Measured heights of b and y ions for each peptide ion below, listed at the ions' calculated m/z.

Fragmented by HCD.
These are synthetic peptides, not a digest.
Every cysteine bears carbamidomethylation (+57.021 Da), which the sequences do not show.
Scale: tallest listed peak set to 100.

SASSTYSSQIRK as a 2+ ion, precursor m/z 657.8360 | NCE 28
147.113 4 y1
159.076 44 b2
246.108 22 b3
303.214 13 y2
333.140 3 b4
416.298 9 y3
434.188 6 b5
441.246 8 y7²⁺
491.769 18 y8²⁺
535.285 32 y9²⁺
544.357 10 y4
578.801 100 y10²⁺
614.320 20 y11²⁺
631.389 26 y5
718.421 85 y6
881.484 88 y7
982.532 63 y8
1069.564 41 y9
1156.596 47 y10
1168.559 6 b11

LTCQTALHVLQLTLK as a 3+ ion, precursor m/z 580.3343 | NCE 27
147.113 6 y1
215.139 13 b2
260.197 2 y2
361.245 1 y3
463.232 1 b8²⁺
476.303 5 y8²⁺
568.364 5 y10²⁺
602.387 2 y5
618.887 16 y11²⁺
633.337 1 b11²⁺
682.917 17 y12²⁺
715.471 6 y6
762.932 100 y13²⁺
813.456 58 y14²⁺
814.540 5 y7
951.599 5 y8
1064.683 2 y9
1135.720 2 y10
1236.767 2 y11

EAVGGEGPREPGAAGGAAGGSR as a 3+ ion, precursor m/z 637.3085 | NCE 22
175.119 1 y1
201.087 34 b2
224.119 1 y5²⁺
259.638 1 y6²⁺
288.148 3 y7²⁺
300.155 19 b3
316.659 6 y8²⁺
319.172 4 y3
352.178 19 y9²⁺
357.177 4 b4
376.194 28 y4
387.696 3 y10²⁺
414.198 2 b5
447.231 29 y5
464.733 31 y12²⁺
491.733 3 b10²⁺
518.268 10 y6
529.255 3 y13²⁺
540.259 4 b11²⁺
543.241 8 b6
568.770 4 b12²⁺
575.290 26 y7
600.262 3 b7
604.289 16 b13²⁺
607.305 1 y14²⁺
632.311 76 y8
639.807 25 b14²⁺
655.832 27 y15²⁺
668.318 10 b15²⁺
684.342 61 y16²⁺
696.829 5 b16²⁺
697.315 4 b8
703.348 28 y9
732.347 7 b17²⁺
748.864 12 y17²⁺
767.866 4 b18²⁺
774.385 3 y10
777.374 27 y18²⁺
805.885 100 y19²⁺
831.407 3 y11
855.419 33 y20²⁺
890.938 1 y21²⁺
928.460 5 y12
982.459 5 b10
1207.570 1 b13

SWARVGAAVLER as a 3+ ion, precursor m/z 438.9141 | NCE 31
175.119 17 y1
209.126 1 y3²⁺
251.132 1 b4²⁺
258.661 1 y4²⁺
274.119 8 b2
294.179 1 y5²⁺
304.162 6 y2
329.177 1 b6²⁺
364.696 1 b7²⁺
400.214 2 b8²⁺
417.246 24 y3
485.793 4 y9²⁺
501.257 2 b4
516.314 12 y4
521.312 100 y10²⁺
587.351 7 y5
614.352 15 y11²⁺
657.347 3 b6
658.388 3 y6
715.410 5 y7
728.384 8 b7
799.421 11 b8
814.478 4 y8
898.489 1 b9

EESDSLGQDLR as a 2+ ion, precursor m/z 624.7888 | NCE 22
175.119 9 y1
259.092 20 b2
288.203 16 y2
294.659 1 y5²⁺
346.124 3 b3
351.201 1 y6²⁺
394.717 2 y7²⁺
403.230 17 y3
452.230 2 y8²⁺
461.151 3 b4
495.746 8 y9²⁺
531.289 11 y4
548.183 3 b5
560.267 1 y10²⁺
588.310 100 y5
661.268 5 b6
701.394 19 y6
718.289 1 b7
788.426 14 y7
846.348 1 b8
903.453 6 y8
961.375 2 b9
990.485 20 y9
1074.459 1 b10
1119.528 1 y10

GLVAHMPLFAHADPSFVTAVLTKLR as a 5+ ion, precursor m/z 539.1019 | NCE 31
171.113 32 b2
175.119 14 y1
259.176 2 y4²⁺
270.181 7 b3
288.203 9 y2
315.719 15 y5²⁺
334.222 3 y9³⁺
341.218 2 b4
365.253 26 y6²⁺
400.771 24 y7²⁺
416.298 15 y3
451.295 80 y8²⁺
478.277 14 b5
500.829 30 y9²⁺
515.594 2 b15³⁺
517.346 80 y4
552.314 8 y15³⁺
574.364 16 y10²⁺
587.813 7 b11²⁺
609.318 21 b6
617.880 2 y11²⁺
623.332 11 b12²⁺
625.016 3 y17³⁺
630.430 100 y5
631.322 28 b18³⁺
662.711 2 y18³⁺
666.406 19 y12²⁺
680.845 48 b13²⁺
695.061 16 y19³⁺
706.370 3 b7
723.919 5 y13²⁺
729.372 5 b14²⁺
729.498 61 y6
738.742 5 y20³⁺
759.438 9 y14²⁺
772.888 19 b15²⁺
784.428 3 y21³⁺
800.535 43 y7
819.455 4 b8
827.967 5 y15²⁺
846.422 8 b16²⁺
901.583 53 y8
1000.651 8 y9
1037.560 5 b10
1042.089 2 y19²⁺
1331.805 4 y12

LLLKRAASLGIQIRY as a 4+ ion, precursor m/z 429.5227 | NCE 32
182.081 8 y1
226.137 3 y3²⁺
227.175 58 b2
285.192 1 b8³⁺
290.166 5 y4²⁺
312.731 1 b5²⁺
338.182 35 y2
340.259 4 b3
346.708 2 y5²⁺
348.250 1 b6²⁺
383.769 2 b7²⁺
427.285 10 b8²⁺
451.266 100 y3
483.827 5 b9²⁺
512.003 1 b14³⁺
512.337 48 b10²⁺
568.879 6 b11²⁺
579.325 85 y4
624.456 1 b5
632.909 1 b12²⁺
692.409 2 y5
695.493 1 b6
749.430 2 y6
766.530 2 b7
853.562 2 b8
966.646 1 b9
1023.667 15 b10
1136.751 1 b11

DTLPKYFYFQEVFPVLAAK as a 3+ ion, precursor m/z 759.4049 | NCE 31
147.113 7 y1
217.082 27 b2
218.150 12 y2
289.187 20 y3
299.700 13 y6²⁺
330.166 6 b3
373.234 7 y7²⁺
402.271 24 y4
427.219 1 b4
433.226 1 b7²⁺
501.340 6 y5
514.758 3 b8²⁺
555.314 2 b5
588.292 5 b9²⁺
598.392 100 y6
652.322 3 b10²⁺
716.843 9 b11²⁺
718.377 8 b6
745.461 94 y7
844.529 46 y8
865.445 25 b7
925.498 1 y15²⁺
973.572 45 y9
974.024 9 y16²⁺
1028.509 32 b8
1101.630 13 y10
1175.577 10 b9
1248.699 4 y11
1303.636 2 b10
1411.762 1 y12
1432.678 4 b11